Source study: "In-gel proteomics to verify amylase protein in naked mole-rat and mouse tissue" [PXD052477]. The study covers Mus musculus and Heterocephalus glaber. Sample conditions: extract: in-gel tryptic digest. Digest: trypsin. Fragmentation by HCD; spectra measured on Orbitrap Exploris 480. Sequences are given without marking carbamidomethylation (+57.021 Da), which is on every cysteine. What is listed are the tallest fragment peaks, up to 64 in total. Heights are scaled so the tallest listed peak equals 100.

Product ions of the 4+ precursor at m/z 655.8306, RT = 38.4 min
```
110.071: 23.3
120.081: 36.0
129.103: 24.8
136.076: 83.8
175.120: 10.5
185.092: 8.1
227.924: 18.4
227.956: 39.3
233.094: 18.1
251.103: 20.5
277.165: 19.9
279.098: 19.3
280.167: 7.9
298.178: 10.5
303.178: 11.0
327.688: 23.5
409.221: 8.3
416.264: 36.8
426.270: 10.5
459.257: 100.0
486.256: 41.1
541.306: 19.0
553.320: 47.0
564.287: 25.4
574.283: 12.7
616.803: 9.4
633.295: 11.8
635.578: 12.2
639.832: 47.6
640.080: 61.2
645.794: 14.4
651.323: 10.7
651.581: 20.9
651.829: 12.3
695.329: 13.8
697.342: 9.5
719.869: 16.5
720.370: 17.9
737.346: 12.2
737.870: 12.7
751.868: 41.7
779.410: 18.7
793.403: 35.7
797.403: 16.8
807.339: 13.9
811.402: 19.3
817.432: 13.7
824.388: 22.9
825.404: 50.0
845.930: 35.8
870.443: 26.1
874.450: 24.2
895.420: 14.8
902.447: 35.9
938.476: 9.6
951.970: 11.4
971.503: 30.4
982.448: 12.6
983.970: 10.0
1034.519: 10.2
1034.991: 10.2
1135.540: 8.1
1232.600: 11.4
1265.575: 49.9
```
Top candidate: TM(ox)VDRAEAERDVLFPGYTHLQR [0.99]
Calculated monoisotopic mass: 2619.2864 Da
Precursor error: +2.6 ppm
Explained intensity: 49%
Neutral mass: 2619.293 Da
Peak assignments:
- immonium Y, 136.076
- precursor-CH4SO(4+) 13C, 640.080
- b14(2+), 825.404
- precursor-CH4SO(4+), 639.832
- y4, 553.320
- b13(2+), 751.868
- y8(2+), 486.256
- y3, 416.264
- immonium F, 120.081
- b16(2+), 902.447
- y8, 971.503
- y7, 874.450
- y5(2+), 327.688
- immonium H, 110.071
- precursor-NH3(4+), 651.581
- y4(2+), 277.165
- b11(2+), 645.794
- b12(2+), 695.329
- y6, 817.432
- precursor-NH3(4+) 13C, 651.829
- y2, 303.178
- precursor-H2O(4+), 651.323
- y1, 175.120
- b17(2+), 983.970
- y6(2+), 409.221
- b2-CH4SO, 185.092